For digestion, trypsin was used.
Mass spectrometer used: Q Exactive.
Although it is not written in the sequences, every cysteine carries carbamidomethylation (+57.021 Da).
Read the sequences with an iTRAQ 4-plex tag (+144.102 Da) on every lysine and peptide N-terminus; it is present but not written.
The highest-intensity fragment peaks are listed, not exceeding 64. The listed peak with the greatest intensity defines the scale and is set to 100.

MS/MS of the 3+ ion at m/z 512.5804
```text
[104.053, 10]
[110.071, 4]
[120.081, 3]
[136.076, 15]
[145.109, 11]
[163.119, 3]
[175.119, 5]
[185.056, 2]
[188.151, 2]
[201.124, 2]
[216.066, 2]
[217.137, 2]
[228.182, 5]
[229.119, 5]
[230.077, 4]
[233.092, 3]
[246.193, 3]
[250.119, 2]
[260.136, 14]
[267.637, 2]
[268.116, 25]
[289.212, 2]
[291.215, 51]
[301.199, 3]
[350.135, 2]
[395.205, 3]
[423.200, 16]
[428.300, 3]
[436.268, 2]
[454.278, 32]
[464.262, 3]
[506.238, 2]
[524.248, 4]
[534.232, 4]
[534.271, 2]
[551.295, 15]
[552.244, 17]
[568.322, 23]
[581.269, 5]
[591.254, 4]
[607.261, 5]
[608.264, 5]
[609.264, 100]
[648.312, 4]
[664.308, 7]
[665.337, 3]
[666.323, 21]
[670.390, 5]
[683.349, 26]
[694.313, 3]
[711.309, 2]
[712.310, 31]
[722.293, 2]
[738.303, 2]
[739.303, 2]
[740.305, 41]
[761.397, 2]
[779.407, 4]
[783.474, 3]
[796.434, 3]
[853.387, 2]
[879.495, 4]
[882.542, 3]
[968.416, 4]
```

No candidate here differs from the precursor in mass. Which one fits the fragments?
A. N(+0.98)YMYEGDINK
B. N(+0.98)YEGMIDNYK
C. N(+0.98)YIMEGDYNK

The answer is B.

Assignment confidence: 99%
Assigned peaks:
609.264	b4
291.215	y1
740.305	b5
454.278	y2
712.310	a5
683.349	y4
568.322	y3
666.323	y4-NH3
552.244	b3
423.200	b2
551.295	y3-NH3
136.076	imm Y
260.136	b1
145.109	tag ion
104.053	imm M
581.269	a4
229.119	int(ID)
534.232	b3-H2O
968.416	b7
779.407	y5-NH3
524.248	a3
591.254	b4-H2O
230.077	int(DN)
665.337	y4-H2O
796.434	y5
395.205	a2
436.268	y2-H2O
853.387	b6
201.124	int(ID-CO)
722.293	b5-H2O
350.135	int(YEG)